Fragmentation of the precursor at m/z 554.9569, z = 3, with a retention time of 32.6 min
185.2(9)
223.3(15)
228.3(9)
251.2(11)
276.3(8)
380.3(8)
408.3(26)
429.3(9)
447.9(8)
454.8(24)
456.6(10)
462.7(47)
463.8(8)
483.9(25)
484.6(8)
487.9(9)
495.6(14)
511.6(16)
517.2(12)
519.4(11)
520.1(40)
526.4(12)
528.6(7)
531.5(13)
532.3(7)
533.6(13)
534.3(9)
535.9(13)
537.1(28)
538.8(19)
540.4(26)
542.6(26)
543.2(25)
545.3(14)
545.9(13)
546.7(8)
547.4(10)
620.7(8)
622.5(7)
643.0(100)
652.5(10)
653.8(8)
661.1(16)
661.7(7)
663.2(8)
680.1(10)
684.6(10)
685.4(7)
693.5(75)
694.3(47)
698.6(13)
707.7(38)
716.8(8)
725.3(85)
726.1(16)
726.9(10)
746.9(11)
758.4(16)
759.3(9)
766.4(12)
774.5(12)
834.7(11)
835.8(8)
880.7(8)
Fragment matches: 520.1 y10++, 528.6 b11++
Peptide call: NIQVGLTSGGQSFQAR - weak, 50% / HKYSTVRNSAATAEK - very weak, 10%
Neutral mass: 1661.849 Da

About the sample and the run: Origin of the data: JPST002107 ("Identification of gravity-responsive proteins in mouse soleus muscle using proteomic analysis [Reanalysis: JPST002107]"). Source species: Mus musculus. Sample conditions: strain: C57BL/6J; material: soleus muscle; treatment: hypergravity. The digesting enzyme was trypsin. The mass spectrometer used for acquisition was LTQ Orbitrap Elite. Fragment tolerance: 0.5 m/z.